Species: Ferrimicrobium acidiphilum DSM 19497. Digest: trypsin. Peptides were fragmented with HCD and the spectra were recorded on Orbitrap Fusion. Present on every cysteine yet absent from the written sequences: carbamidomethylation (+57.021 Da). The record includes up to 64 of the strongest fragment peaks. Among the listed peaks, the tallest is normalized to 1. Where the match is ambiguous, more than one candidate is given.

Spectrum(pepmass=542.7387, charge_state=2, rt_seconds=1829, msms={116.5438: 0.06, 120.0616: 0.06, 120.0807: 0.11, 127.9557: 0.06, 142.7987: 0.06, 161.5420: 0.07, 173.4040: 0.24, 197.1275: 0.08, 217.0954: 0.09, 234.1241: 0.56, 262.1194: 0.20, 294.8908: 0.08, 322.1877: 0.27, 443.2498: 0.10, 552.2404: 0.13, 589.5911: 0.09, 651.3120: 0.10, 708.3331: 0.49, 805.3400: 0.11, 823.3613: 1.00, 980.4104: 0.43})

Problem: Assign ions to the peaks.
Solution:
- 120.0807: immonium F
- 234.1241: a2
- 262.1194: b2
- 322.1877: y2
- 552.2404: y4
- 651.3120: y5
- 708.3331: y6
- 823.3613: y7

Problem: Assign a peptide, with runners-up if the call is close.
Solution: NFDGVDDFR
Estimated confidence: confident, 99%

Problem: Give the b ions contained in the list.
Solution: b2.